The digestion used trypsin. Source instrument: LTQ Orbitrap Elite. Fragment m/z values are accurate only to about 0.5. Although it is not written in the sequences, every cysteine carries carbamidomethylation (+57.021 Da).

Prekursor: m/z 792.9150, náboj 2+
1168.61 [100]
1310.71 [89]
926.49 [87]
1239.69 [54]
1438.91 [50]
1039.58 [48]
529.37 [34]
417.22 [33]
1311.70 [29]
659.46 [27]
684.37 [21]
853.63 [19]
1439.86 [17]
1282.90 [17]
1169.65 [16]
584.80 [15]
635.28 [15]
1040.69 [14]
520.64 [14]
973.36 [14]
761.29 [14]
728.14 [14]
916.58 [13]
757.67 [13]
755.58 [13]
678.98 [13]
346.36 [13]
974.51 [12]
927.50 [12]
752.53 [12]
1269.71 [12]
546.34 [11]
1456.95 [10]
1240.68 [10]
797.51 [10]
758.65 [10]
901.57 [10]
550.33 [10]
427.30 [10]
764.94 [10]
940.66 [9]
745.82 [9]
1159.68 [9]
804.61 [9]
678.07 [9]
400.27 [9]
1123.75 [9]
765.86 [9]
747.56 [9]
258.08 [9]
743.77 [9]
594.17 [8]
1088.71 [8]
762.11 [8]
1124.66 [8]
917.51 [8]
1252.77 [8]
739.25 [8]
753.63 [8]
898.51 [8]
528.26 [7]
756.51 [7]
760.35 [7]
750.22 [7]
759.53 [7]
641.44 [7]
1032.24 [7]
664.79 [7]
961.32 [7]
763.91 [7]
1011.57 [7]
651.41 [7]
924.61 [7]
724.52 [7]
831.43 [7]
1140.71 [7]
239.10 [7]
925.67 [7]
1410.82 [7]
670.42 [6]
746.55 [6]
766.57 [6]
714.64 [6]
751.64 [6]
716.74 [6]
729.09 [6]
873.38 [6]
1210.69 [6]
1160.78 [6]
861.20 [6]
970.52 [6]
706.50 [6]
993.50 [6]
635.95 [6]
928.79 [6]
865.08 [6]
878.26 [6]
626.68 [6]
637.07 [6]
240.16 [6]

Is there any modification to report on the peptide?
Yes, as follows: formylation on the N-terminus.

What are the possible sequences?
(+27.99)-TVSPDRLELEAAQK
Confidence: 0.85
Could also be: something else (0.15)

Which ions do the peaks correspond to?
1168.61 (b10) | 1310.71 (b12) | 926.49 (b8) | 1239.69 (b11) | 1438.91 (b13) | 1039.58 (b9) | 529.37 (y9(2+)) | 417.22 (y4) | 1311.70 (b12 M+1) | 659.46 (y6) | 684.37 (b6) | 1439.86 (b13 M+1) | 1169.65 (b10 M+1) | 584.80 (b10(2+)) | 1040.69 (b9 M+1) | 678.98 (y12(2+)) | 346.36 (y3) | 927.50 (b8 M+1) | 1269.71 (y11) | 546.34 (y5) | 1240.68 (b11 M+1) | 797.51 (b7) | 901.57 (y8) | 400.27 (y4-NH3) | 898.51 (a8) | 528.26 (b5) | 641.44 (y6-H2O) | 1011.57 (a9) | 1140.71 (a10) | 1410.82 (a13)

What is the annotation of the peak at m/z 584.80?
Ion b10(2+) is the peak at m/z 584.80: the first 10 residues (TVSPDRLELE), charge 2+.